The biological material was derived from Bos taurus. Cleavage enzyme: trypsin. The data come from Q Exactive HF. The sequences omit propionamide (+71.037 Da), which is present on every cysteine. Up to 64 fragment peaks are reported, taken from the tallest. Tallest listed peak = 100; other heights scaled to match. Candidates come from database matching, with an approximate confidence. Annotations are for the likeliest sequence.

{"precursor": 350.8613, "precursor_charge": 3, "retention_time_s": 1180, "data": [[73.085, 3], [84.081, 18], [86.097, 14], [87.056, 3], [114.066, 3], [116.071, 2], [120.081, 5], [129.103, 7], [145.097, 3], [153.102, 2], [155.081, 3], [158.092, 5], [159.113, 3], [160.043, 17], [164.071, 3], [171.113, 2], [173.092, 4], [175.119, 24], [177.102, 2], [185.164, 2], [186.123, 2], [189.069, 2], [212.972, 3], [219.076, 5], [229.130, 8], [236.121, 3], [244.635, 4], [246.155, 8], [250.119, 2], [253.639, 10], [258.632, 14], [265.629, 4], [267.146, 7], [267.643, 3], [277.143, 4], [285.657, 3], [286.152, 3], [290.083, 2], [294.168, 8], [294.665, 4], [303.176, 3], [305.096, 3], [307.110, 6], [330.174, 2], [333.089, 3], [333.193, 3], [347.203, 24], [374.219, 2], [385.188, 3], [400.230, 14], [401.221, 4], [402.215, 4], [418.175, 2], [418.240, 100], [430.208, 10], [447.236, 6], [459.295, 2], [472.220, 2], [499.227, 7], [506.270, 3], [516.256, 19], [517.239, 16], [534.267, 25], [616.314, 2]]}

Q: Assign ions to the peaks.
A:
  84.081 K-NH3 immonium
  87.056 N immonium
  120.081 F immonium
  145.097 AT-CO internal
  155.081 AT-H2O internal
  158.092 y1-NH3
  171.113 VA internal
  173.092 AT internal
  175.119 y1
  186.123 b2
  229.130 y2-NH3
  246.155 y2
  258.632 b5-H2O(2+)
  330.174 y3-NH3
  333.193 b3
  347.203 y3
  400.230 y4-H2O
  418.240 y4
  430.208 b4-NH3
  447.236 b4
  506.270 a5
  516.256 b5-H2O
  517.239 b5-NH3
  534.267 b5
  616.314 b6-NH3

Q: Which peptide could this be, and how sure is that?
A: KGFNSVATAR
Confidence in the match: very high, 99%

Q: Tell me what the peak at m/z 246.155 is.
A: The annotation at m/z 246.155 is y2, which stands for the last 2 residues (AR), charge 1+.

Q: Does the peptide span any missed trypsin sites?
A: Yes, 1: after K1.